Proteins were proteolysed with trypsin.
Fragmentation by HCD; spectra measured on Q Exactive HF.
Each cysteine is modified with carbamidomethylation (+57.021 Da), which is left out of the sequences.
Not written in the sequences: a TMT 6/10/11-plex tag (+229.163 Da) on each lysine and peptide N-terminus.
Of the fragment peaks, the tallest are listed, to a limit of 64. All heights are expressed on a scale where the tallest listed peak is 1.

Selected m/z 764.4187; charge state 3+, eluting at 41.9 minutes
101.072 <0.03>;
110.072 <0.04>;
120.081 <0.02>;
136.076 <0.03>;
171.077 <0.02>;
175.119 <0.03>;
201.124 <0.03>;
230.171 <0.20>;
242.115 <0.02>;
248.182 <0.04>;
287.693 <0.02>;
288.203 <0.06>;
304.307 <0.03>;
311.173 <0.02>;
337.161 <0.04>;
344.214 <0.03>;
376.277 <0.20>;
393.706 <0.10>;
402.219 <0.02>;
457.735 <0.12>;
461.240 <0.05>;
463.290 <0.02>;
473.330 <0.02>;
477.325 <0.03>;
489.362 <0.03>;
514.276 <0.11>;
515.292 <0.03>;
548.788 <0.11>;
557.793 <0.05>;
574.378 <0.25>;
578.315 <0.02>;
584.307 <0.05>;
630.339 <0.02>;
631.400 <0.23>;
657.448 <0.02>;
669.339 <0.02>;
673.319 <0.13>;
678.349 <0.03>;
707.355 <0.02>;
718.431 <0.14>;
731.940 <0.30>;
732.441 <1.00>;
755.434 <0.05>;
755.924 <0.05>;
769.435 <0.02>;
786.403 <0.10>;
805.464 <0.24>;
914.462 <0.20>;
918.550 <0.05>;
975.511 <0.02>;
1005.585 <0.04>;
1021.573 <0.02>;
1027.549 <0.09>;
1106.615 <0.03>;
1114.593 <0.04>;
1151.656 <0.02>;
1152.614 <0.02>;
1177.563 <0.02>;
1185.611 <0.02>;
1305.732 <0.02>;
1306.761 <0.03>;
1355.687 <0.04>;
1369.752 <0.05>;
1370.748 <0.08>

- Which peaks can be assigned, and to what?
  376.277 [y1 +K], 477.325 [y2 +T], 574.378 [y3 +P], 287.693 [y3^2], 631.400 [y4 +G], 718.431 [y5 +S], 805.464 [y6 +S], 918.550 [y7 +I], 1005.585 [y8 +S], 461.240 [b2 +AC], 673.319 [b4 +PD], 786.403 [b5 +L], 914.462 [b6 +Q], 1027.549 [b7 +L], 1185.611 [b9 +SA], 1355.687 [b11-H2O], 242.115 [int(SGP)], 101.072 [immonium Q], 230.171 [intact tag]

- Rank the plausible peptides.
  ACPDLQLSATSISSGPTK (99%)

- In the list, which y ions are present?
  y1, y2, y3, y4, y5, y6, y7 and y8.

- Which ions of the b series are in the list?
  b2, b4, b5, b6, b7 and b9.

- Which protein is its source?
  Pericentriolar material 1 (Pcm1, A0A8I5ZUW5), residues 869 to 886.

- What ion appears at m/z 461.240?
  The m/z 461.240 peak is b2, meaning the first 2 residues (AC), charge 1+.